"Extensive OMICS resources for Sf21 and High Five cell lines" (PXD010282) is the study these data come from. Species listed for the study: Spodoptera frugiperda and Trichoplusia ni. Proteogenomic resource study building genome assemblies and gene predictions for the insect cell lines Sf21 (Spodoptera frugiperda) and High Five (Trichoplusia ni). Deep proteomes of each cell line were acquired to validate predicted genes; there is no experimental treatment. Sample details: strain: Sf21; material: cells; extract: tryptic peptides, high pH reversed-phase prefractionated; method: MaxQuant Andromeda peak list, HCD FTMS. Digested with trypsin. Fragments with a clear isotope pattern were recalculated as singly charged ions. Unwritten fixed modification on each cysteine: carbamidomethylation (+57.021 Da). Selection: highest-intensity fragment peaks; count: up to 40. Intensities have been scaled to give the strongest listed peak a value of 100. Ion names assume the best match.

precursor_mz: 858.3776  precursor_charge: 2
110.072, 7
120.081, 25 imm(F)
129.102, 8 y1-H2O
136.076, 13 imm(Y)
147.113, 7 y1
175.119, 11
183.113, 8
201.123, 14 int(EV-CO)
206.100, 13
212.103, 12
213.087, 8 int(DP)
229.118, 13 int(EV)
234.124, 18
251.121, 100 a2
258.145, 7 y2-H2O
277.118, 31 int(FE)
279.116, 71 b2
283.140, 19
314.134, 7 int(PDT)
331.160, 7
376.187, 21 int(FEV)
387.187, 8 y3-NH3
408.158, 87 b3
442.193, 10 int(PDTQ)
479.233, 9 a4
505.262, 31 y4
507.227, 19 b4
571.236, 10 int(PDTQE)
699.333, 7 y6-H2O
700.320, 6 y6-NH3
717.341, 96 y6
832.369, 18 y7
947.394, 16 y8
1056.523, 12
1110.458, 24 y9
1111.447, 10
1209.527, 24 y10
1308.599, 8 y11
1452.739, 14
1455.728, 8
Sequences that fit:
1. MFEVVYDDPDTQEK - 0.99
Modifications: none
Elemental formula: C75H110N16O28S
Precursor mass error: +0.6 ppm
Cleavages seen: 9 of 13
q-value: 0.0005
Stretches of unproven order: M1-F2, P9-D10, T11-E13